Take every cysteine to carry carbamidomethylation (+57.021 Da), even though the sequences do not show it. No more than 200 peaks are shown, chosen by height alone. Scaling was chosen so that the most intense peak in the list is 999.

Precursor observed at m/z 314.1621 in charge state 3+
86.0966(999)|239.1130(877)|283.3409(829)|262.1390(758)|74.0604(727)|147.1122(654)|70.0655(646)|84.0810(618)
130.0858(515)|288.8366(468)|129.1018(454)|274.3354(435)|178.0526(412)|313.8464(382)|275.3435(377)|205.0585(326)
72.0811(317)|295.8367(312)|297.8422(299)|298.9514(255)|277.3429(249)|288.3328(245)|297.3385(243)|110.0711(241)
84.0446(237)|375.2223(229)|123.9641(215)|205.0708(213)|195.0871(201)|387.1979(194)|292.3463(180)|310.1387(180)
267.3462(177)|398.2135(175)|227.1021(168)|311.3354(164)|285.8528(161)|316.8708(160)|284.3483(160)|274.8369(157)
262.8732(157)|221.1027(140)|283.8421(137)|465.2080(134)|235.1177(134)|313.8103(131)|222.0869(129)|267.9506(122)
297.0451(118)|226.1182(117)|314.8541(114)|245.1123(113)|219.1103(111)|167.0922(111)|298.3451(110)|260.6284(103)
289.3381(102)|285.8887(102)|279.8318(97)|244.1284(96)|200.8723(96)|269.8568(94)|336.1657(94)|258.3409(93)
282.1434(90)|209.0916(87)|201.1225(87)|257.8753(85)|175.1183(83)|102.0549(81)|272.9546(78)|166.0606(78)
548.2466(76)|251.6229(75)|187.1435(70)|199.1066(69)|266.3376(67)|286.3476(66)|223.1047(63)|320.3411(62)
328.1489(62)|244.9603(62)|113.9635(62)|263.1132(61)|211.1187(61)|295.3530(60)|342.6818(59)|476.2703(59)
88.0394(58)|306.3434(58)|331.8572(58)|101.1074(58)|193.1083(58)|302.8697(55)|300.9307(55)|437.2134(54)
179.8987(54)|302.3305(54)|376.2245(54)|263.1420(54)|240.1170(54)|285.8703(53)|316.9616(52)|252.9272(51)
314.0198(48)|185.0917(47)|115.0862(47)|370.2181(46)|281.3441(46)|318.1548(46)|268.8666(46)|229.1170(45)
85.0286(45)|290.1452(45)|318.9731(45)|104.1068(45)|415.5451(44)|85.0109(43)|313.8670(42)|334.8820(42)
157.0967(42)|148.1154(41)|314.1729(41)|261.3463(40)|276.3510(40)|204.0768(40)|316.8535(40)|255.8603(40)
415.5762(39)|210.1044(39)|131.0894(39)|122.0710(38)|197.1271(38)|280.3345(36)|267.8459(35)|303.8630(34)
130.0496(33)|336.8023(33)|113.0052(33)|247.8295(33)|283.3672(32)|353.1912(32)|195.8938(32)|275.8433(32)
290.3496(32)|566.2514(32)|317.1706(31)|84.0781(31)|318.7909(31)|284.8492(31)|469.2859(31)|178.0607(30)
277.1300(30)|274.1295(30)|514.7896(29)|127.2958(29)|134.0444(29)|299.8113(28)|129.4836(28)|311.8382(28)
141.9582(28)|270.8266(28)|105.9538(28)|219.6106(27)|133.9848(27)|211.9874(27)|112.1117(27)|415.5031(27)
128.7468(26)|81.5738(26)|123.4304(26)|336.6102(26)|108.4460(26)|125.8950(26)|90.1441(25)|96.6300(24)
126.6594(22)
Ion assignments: 70.0655 Imm-P; 74.0604 y(1) 2+; 84.0446 Imm-E-H2O; 84.0810 Imm-K-NH3; 86.0966 Imm-L/I; 88.0394 Imm-D; 101.1074 Imm-K; 102.0549 Imm-E; 110.0711 Imm-H; 129.1018 y(1)-H2O; 130.0858 y(1)-NH3; 131.0894 y(1)-NH3 isotope; 147.1122 y(1); 148.1154 y(1) isotope; 211.1187 a(2); 221.1027 b(2)-H2O; 239.1130 b(2); 240.1170 b(2) isotope; 244.1284 y(2)-H2O; 245.1123 y(2)-NH3; 262.1390 y(2); 263.1420 y(2) isotope; 310.1387 internal PET-H2O; 318.1548 b(3)-H2O; 328.1489 internal PET; 336.1657 b(3); 342.6818 y(6)-H2O 2+; 375.2223 y(3); 376.2245 y(3) isotope; 437.2134 a(4); 465.2080 b(4); 476.2703 y(4); 548.2466 b(5)-H2O; 566.2514 b(5)
Interpretation: THPETLDK (confidence 0.99)
Modifications: none
Monoisotopic mass: 939.4662 Da
Error: -1.8 ppm
Matched intensity: 38%
Bond coverage: 6 of 7
From protein: Myoglobin (Mb, P04247)
Species: Mus musculus
Stretches of unproven order: T1-H2

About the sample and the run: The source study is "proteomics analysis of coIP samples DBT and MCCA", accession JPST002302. Species sampled: Mus musculus. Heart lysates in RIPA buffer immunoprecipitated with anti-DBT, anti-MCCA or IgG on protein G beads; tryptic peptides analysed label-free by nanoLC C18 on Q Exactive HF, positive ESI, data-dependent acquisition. Experimental condition: treatment: anti-MCCA antibody pull-down. Peptides were produced with trypsin as the protease. These are HCD spectra.